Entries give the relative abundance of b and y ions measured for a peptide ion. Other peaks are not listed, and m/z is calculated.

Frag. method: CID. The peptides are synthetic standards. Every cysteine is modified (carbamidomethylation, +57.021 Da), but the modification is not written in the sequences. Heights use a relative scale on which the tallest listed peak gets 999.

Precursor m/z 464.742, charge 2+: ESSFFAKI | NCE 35
132.102 (10) "y_1"
217.082 (480) "b_2"
260.197 (170) "y_2"
304.114 (70) "b_3"
313.189 (30) "y_5++"
331.234 (110) "y_3"
356.705 (20) "y_6++"
399.195 (200) "b_7++"
400.221 (150) "y_7++"
451.182 (30) "b_4"
478.302 (200) "y_4"
598.251 (40) "b_5"
625.371 (150) "y_5"
669.288 (140) "b_6"
712.403 (999) "y_6"
797.383 (270) "b_7"

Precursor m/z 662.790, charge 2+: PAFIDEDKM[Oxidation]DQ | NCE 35
262.103 (60) "y_2"
316.166 (450) "b_3"
391.155 (30) "y_6++"
409.139 (60) "y_3"
429.250 (210) "b_4"
505.211 (30) "y_8++"
532.242 (40) "b_9++"
537.234 (180) "y_4"
544.277 (480) "b_5"
578.745 (100) "y_9++"
589.755 (999) "b_10++"
614.264 (30) "y_10++"
652.261 (160) "y_5"
673.319 (90) "b_6"
781.303 (390) "y_6"
788.346 (330) "b_7"
896.330 (839) "y_7"
916.441 (150) "b_8"
1009.414 (380) "y_8"
1063.476 (100) "b_9"
1156.483 (410) "y_9"
1178.503 (380) "b_10"
1227.520 (70) "y_10"

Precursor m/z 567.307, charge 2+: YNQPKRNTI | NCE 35
233.150 (48) "y_2"
278.114 (190) "b_2"
316.164 (24) "b_5++"
364.724 (24) "y_6++"
406.172 (155) "b_3"
428.754 (36) "y_7++"
451.236 (48) "b_7++"
485.775 (226) "y_8++"
501.759 (95) "b_8++"
503.294 (262) "y_4"
631.389 (71) "y_5"
728.441 (999) "y_6"
787.421 (36) "b_6"
856.500 (107) "y_7"
970.543 (83) "y_8"